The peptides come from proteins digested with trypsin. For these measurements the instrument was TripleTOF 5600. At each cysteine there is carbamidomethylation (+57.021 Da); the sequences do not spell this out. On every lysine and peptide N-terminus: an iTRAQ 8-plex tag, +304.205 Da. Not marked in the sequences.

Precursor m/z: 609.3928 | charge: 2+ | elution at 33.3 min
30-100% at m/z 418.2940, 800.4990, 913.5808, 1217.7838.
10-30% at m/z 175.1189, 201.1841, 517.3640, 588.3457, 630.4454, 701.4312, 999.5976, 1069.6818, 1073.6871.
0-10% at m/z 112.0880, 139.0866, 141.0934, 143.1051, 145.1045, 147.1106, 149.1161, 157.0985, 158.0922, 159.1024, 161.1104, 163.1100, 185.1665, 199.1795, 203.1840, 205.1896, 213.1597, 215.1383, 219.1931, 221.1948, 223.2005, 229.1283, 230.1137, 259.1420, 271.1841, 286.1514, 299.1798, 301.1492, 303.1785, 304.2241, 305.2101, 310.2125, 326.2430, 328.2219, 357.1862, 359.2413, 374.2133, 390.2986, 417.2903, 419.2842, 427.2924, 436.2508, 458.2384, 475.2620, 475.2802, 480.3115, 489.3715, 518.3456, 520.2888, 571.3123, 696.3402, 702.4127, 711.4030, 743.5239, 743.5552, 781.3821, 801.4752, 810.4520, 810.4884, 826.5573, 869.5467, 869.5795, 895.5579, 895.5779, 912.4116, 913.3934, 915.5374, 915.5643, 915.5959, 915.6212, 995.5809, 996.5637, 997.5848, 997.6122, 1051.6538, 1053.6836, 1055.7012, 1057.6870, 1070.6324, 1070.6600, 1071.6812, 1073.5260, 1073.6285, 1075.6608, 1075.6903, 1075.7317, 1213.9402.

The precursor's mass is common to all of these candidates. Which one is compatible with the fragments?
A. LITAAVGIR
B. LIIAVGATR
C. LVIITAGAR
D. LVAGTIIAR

The answer is C.

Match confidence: 99%
Peak labels: 112.09 R-NH3 immonium | 158.09 y1-NH3 | 175.12 y1 | 229.13 y2-NH3 | 230.11 int(TAG) | 286.15 y3-NH3 | 301.15 int(TAGA) | 303.18 y3 | 305.21 whole tag | 310.21 int(IIT-H2O) | 326.24 int(VII) | 328.22 int(IIT) | 357.19 y4-NH3 | 374.21 y4 | 390.30 a1 | 418.29 b1 | 427.29 int(VIIT) | 458.24 y5-NH3 | 475.26 y5 | 489.37 a2 | 517.36 b2 | 571.31 y6-NH3 | 588.35 y6 | 630.45 b3 | 701.43 y7 | 743.52 b4 | 800.50 y8 | 826.56 b5-H2O | 915.62 b6 | 1217.78 precursor